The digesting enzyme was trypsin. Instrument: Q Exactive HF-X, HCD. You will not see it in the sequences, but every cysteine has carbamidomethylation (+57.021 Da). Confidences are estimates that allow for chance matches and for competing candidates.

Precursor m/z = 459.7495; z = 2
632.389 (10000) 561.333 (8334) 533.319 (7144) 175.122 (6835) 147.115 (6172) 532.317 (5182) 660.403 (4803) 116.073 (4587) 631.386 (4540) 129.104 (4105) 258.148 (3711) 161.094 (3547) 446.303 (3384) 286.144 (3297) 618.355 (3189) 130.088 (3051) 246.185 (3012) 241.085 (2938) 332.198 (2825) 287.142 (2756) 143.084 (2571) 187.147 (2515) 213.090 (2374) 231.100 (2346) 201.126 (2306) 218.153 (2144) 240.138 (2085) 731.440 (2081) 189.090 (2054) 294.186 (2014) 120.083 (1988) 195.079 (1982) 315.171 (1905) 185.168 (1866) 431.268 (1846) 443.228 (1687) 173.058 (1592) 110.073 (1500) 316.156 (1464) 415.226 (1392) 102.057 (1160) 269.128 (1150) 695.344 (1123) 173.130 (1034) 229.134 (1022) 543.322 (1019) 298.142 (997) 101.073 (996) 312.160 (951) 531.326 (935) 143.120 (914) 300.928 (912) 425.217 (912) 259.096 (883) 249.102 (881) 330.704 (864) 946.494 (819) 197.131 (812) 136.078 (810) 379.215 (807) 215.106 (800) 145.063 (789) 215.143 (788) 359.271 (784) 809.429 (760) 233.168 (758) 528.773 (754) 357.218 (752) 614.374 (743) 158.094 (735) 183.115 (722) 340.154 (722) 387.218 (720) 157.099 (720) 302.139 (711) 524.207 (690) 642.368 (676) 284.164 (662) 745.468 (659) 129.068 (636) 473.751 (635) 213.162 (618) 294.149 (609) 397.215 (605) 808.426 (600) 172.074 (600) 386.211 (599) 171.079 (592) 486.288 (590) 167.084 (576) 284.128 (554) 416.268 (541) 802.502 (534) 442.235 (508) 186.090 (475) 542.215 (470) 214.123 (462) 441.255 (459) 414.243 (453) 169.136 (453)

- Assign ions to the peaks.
  102.057 a1, 129.104 y1-H2O, 130.088 y1-NH3, 147.115 y1, 215.143 y4-NH3 2+, 231.100 a2, 241.085 b2-H2O, 246.185 y2, 259.096 b2, 284.128 int VDS-H2O, 298.142 int DSL-H2O, 302.139 int VDS, 316.156 int DSL, 330.704 y6 2+, 340.154 b3-H2O, 359.271 y3, 415.226 int VDSL, 446.303 y4, 542.215 b5-H2O, 543.322 y5-H2O, 561.333 y5, 660.403 y6

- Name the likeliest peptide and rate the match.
  EEVDSLVK [0.99]

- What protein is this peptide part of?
  Cysteine desulfurase (sufS, A0A1D2JWC2, Brochothrix thermosphacta), residues 389 to 396.

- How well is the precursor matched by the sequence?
  theoretical_mz=459.7426; error=+15.1 ppm.

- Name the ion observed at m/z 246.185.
  The identity of the m/z 246.185 peak is y2: the last 2 residues (VK), charge 1+.

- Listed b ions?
  b2.